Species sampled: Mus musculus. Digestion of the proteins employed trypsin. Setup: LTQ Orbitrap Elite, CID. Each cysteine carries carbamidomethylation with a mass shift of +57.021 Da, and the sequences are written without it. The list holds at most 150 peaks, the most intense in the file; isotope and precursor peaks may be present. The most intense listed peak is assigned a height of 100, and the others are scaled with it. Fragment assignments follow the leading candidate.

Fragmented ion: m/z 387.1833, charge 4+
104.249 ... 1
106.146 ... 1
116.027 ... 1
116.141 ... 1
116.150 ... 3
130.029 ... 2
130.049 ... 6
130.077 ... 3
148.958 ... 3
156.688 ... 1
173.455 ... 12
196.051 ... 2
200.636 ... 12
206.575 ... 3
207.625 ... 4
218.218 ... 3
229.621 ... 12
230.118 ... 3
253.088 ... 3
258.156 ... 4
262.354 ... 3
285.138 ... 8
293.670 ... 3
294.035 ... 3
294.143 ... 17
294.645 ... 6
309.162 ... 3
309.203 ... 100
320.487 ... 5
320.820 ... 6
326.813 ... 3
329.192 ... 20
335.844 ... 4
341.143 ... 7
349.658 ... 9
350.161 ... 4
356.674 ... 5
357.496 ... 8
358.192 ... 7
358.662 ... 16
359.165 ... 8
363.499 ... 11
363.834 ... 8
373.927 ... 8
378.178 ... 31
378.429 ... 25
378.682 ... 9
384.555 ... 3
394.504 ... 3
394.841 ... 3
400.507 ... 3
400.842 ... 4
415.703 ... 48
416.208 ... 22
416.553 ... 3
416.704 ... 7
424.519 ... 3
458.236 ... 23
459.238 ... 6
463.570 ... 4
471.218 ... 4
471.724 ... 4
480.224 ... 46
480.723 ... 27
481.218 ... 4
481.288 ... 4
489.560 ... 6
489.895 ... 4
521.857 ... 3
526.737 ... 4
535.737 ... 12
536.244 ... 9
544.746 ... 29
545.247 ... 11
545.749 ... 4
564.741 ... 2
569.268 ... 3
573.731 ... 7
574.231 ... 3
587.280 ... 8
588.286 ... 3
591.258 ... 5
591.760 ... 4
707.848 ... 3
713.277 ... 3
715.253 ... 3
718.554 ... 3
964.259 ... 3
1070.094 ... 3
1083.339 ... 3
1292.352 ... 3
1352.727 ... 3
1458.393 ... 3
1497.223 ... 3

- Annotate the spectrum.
  - 415.703: y7(2+)
- 480.224: y8(2+)
- 544.746: y9(2+)
- 480.723: y8(2+)+i
- 458.236: b4
- 416.208: y7(2+)+i
- 329.192: b3
- 294.143: b5(2+)
- 358.662: b6(2+)
- 535.737: y9-18(2+)
- 200.636: y3(2+)
- 229.621: b4(2+)
- 363.499: y9(3+)
- 545.247: y9(2+)+i
- 349.658: b6-18(2+)
- 536.244: y9-18(2+)+i
- 363.834: y9(3+)+i
- 587.280: b5
- 285.138: b5-18(2+)
- 359.165: b6(2+)+i
- 358.192: y6(2+)
- 573.731: b10(2+)
- 294.645: b5(2+)+i
- 320.820: y8(3+)+i
- 459.238: b4+i
- 320.487: y8(3+)
- 471.218: y8-18(2+)
- 545.749: y9(2+)+2i
- 258.156: b2
- 471.724: y8-18(2+)+i
- 350.161: b6-18(2+)+i
- 588.286: b5+i
- 574.231: b10(2+)+i
- 569.268: b5-18
- 293.670: y5(2+)

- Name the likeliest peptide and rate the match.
  RTAEEEDEADPKR
Probability: 0.99

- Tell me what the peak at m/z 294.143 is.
  Peak m/z 294.143 -> b5(2+): the first 5 residues (RTAEE), charge 2+.

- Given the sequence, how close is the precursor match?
  The mass error is -1.7 ppm, as the calculated m/z is 387.1839.

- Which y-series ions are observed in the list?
  y3, y5, y6, y7, y8 and y9.

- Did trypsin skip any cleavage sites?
  The number of missed sites is 2: after R1 and K12.